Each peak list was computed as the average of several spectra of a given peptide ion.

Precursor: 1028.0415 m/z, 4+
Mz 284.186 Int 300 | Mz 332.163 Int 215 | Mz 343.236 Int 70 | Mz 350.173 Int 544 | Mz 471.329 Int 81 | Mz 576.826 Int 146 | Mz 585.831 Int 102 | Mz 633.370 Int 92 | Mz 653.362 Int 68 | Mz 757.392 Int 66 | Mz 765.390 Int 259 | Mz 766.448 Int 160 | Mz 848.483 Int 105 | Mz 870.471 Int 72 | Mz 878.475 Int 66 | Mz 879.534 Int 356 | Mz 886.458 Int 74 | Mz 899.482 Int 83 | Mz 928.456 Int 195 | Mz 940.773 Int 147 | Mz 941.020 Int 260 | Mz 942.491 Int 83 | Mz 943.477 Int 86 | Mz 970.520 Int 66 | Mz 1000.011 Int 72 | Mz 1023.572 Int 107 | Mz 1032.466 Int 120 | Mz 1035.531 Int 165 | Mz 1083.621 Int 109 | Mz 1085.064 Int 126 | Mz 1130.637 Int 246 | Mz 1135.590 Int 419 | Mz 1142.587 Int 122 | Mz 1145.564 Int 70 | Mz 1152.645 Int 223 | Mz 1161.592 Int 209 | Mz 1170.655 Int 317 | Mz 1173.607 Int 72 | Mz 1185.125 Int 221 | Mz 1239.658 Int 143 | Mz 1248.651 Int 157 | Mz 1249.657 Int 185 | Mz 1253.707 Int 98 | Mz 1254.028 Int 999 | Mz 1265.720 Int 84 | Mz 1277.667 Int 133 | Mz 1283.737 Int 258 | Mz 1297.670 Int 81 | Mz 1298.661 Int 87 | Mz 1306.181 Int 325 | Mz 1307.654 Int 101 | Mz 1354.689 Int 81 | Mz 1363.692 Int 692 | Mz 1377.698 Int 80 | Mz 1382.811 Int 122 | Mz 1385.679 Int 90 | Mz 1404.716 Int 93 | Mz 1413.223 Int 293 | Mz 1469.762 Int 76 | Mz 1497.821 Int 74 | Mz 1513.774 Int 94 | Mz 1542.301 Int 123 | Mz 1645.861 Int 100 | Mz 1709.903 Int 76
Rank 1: KPLANELLFGSLVDGGQ[Deamidated]VTVALDKEKNELTYGFQSAQK
Reliability: 0.98
Formula: C184H294N46O60; Monoisotopic mass: 4108.1368 Da; Explained intensity: 40%; Protein's organism: Escherichia coli; Order not fixed by the main ion series: K1-E6, F9-G10, D23-E25, N27-E28, L29-T30, G32-K38
Annotated peaks:
  576.826 b11-H2O^2
  585.831 b11^2
  633.370 b12-H2O^2
  653.362 b6
  757.392 y13^2
  765.390 y7
  766.448 b7
  879.534 b8
  928.456 y8
  943.477 y16^2
  1000.011 y17^2
  1035.531 y18^2
  1083.621 b10
  1085.064 y19^2
  1135.590 y20^2
  1142.587 y10
  1152.645 b11-H2O
  1170.655 b11
  1185.125 y21^2
  1249.657 y22^2
  1265.720 b12-H2O
  1283.737 b12
  1297.670 y24-H2O^2
  1382.811 b13
  1385.679 y12
  1404.716 y26-H2O^2
  1497.821 b14
  1513.774 y13

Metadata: Derived from Escherichia coli. Fragmented by HCD.